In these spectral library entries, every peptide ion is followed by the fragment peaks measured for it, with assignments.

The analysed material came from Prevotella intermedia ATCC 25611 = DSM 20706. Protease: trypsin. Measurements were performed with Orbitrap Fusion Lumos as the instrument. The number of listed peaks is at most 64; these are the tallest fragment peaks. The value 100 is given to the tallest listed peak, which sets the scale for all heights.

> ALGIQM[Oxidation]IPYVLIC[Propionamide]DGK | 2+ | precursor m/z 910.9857
143.117 18 LG-CO internal
157.133 13 a2+
171.112 5 LG internal
178.245 9
185.128 16 b2+
186.123 4 y2-H2O+
195.076 5
204.134 16 y2+
233.129 9 PY-CO internal
242.149 49 b3+
259.074 9
261.123 14 PY internal
276.101 15 QM[Oxidation] internal
299.171 12 GIQ internal
319.160 12 y3+
325.187 5
327.239 19 a4+
355.233 9 b4+
360.191 36 PYV internal
367.234 4
371.175 4
372.158 10
389.185 12 IQM[Oxidation] internal
438.271 4
443.195 5
445.280 7
446.206 13 GIQM[Oxidation] internal
473.275 30 IPYV internal
475.194 5 y4-H2O+
483.292 5 b5+
493.207 59 y4+
495.207 5
500.217 6
502.269 4 IQM[Oxidation]I internal
517.243 5
551.352 4
558.364 6
559.289 4
566.330 14 b6-CH4SO+
586.359 15 PYVLI internal
606.291 37 y5+
613.302 5 b6-NH3+
630.328 14 b6+
632.274 4
679.411 5 b7-CH4SO+
719.375 27 y6+
724.868 4 y12-H2O++
725.869 5
743.411 4 b7+
760.404 4 PYVLIC[Propionamide] internal
818.444 12 y7+
875.435 9
893.433 7
981.509 7 y8+
1078.559 100 y9+
1087.648 7
1191.645 15 y10+
1274.672 5 y11-CH4SO+
1275.686 7 y11-CH4SO+ iso1
1338.679 6 y11+
1385.713 5
1386.721 6
1449.715 5 y12-NH3+
1450.713 6 y12-NH3+ iso1
Certainty: 0.90

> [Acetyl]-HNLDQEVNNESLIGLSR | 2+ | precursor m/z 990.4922
110.071 6 imm. H
124.087 7
152.082 100 a1+
175.119 19 y1+
179.093 19
180.077 15 b1+
197.104 10
200.139 7 NL-CO internal
228.135 6 NL internal
231.088 6
248.115 14
262.152 16 y2+
276.110 40 b2-H2O+
277.093 11 b2-NH3+
294.120 74 b2+
379.211 6 a3+
389.194 24 b3-H2O+
407.205 21 b3+
432.258 46 y4+
504.221 22 b4-H2O+
522.233 26 b4+
545.343 20 y5+
632.282 6 b5-H2O+
650.293 14 b5+
658.428 9 y6+
745.460 32 y7+
751.338 6 a6+
761.324 12 b6-H2O+
779.334 21 b6+
861.385 6 b7-NH3+
874.506 11 y8+
878.409 12 b7+
879.400 7
972.982 15
973.480 21
981.490 26 prec-H2O++
981.991 54 prec-NH3++
988.547 19 y9+
1085.568 11 y10-NH3+
1102.590 48 y10+
1201.660 40 y11+
1212.634 7
1236.531 6
1313.686 6 y12-NH3+
1330.704 25 y12+
1331.703 26 y12+ iso1
1441.739 21 y13-NH3+
1442.740 26 y13-NH3+ iso1
1458.760 38 y13+
1459.763 43 y13+ iso1
1556.760 7 y14-NH3+
1557.769 8 y14-NH3+ iso1
1573.789 31 y14+
1574.794 41 y14+ iso1
1576.770 6
1669.860 7 y15-NH3+
1686.873 29 y15+
1687.877 48 y15+ iso1
1783.895 6 y16-NH3+
1784.892 10 y16-NH3+ iso1
1800.918 18 y16+
1801.915 26 y16+ iso1
1811.881 6
1812.893 11
Certainty: 0.90

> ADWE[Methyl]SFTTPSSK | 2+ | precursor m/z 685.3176
110.071 4
116.071 5
120.081 7 imm. F
129.102 22 y1-H2O+
130.065 5
130.086 4 y1-NH3+
136.076 10
147.113 8 y1+
159.076 4 a2+
159.092 100 imm. W
170.060 5
175.119 6
185.092 4 PS internal
187.071 10 b2+
187.087 9
200.139 3
227.103 4
230.118 8
234.145 12 y2+
274.119 4 DW-CO internal
284.125 3
285.124 3
286.140 3 TPS internal
291.166 5
302.114 7 DW internal
302.150 12 y6-NH3++
313.118 3
321.177 7 y3+
330.145 11 WE[Methyl] internal
355.141 11 b3-H2O+
355.198 8
373.151 25 b3+
383.193 8
400.219 8 y4-H2O+
417.177 3 WE[Methyl]S internal
418.230 88 y4+
419.193 5
438.235 6
488.214 4 a4+
501.266 3 y5-H2O+
516.209 6 b4+
519.278 18 y5+
552.277 6
583.775 5 y10-NH3++
620.325 25 y6+
632.275 4
675.857 3
699.344 6
745.358 7
767.393 28 y7+
770.383 5
836.415 7 y8-H2O+
854.425 97 y8+
874.402 13
883.467 6
965.457 5
979.470 6 y9-H2O+
987.483 11
997.483 37 y9+
1143.572 6
1168.597 7
1183.562 5 y10+
1239.631 7
1272.616 4
Certainty: 0.90

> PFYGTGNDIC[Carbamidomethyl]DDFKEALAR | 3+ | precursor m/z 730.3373
120.081 13 imm. F
129.102 9
133.043 3 imm. C(cam)
136.076 15 imm. Y
175.119 10 y1+
217.134 100 a2+
221.092 4 YG internal
230.077 11 ND internal
235.108 3
245.129 62 b2+
246.157 10 y2+
283.145 10 FY-CO internal
287.099 7 GND internal
311.139 3 FY internal
333.178 3
343.162 4 NDI internal
359.241 8 y3+
388.147 5 TGND internal
391.092 4 C[Carbamidomethyl]DD internal
408.192 9 b3+
417.746 6 y7++
430.278 19 y4+
445.168 5
465.214 5 b4+
475.259 3 y8++
496.241 3
559.321 30 y5+
590.221 3
591.206 3
608.232 7
612.789 13 y10++
669.330 14 y11++
687.416 15 y6+
724.670 3
726.845 6 y12++
783.866 5 y13++
812.377 20 y14++
834.484 21 y7+
852.355 12 b8+
854.391 4 y15-NH3++
862.901 16 y15++
882.405 7 y16-H2O++
882.903 9 y16-NH3++
891.411 37 y16++
949.510 17 y8+
953.494 5
955.426 4
963.937 8 y17-H2O++
964.434 13 y17-NH3++
972.942 43 y17++
973.443 57 y17++ iso1
1037.473 3 y18-H2O++
1037.970 7 y18-NH3++
1046.482 11 y18++
1046.978 18 y18++ iso1
1064.537 26 y9+
1116.554 3
1206.559 4 y10-H2O+
1207.549 6 y10-NH3+
1224.567 64 y10+
1337.651 16 y11+
1355.521 3 b12+
1452.676 8 y12+
1623.741 5 y14+
Certainty: 0.99